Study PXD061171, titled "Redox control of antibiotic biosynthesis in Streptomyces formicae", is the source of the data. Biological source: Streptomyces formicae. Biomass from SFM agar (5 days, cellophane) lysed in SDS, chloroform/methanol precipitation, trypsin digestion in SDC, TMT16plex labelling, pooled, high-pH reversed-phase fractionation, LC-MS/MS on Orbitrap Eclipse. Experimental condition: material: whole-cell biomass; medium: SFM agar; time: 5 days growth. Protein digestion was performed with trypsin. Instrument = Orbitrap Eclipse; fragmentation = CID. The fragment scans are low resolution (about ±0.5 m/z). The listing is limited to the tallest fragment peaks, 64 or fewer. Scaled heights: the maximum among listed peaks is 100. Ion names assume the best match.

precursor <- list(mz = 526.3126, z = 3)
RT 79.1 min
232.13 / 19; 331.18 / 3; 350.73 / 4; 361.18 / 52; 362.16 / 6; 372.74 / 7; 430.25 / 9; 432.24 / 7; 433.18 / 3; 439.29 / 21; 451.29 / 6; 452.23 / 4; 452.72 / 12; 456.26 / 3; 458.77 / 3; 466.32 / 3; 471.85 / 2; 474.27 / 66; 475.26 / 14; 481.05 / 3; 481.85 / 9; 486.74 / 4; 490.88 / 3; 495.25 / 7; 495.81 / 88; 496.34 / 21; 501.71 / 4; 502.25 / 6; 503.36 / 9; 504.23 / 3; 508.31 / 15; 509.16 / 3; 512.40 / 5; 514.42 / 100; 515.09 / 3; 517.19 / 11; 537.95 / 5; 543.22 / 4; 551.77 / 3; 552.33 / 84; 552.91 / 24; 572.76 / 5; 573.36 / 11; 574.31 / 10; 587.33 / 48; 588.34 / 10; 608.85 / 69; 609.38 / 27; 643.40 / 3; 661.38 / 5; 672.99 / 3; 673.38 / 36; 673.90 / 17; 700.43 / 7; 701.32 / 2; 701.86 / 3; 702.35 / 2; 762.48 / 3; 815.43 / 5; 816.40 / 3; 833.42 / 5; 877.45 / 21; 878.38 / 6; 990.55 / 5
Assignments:
232.13 y2 +GR
361.18 y3 +E
474.27 y4 +L
587.33 y5 +L
700.43 y6 +I
350.73 y6++
815.43 y7 +D
458.77 y8++ +T
502.25 y9++ +S
537.95 y10++ +A
503.36 b2 +(tmtpro)-VV
661.38 b4 +AS
762.48 b5 +T
877.45 b6 +D
439.29 b6++
990.55 b7 +I
495.81 b7++
552.33 b8++ +L
608.85 b9++ +L
673.38 b10++ +E
701.86 b11++ +G
456.26 y4-H2O
643.40 b4-H2O
430.25 b6-H2O++
362.16 y3 isotope
475.26 y4 isotope
504.23 b2 isotope
588.34 y5 isotope
701.32 y6 isotope
816.40 y7 isotope
878.38 b6 isotope
Best match: (tmtpro)-VVASTDILLEGR
Match probability: 0.65
Alternative assignments: (tmtpro)-VVASTDLLLEGR [0.30]
The I/L forms fit the peaks equally well.
Neutral mass: 1575.916 Da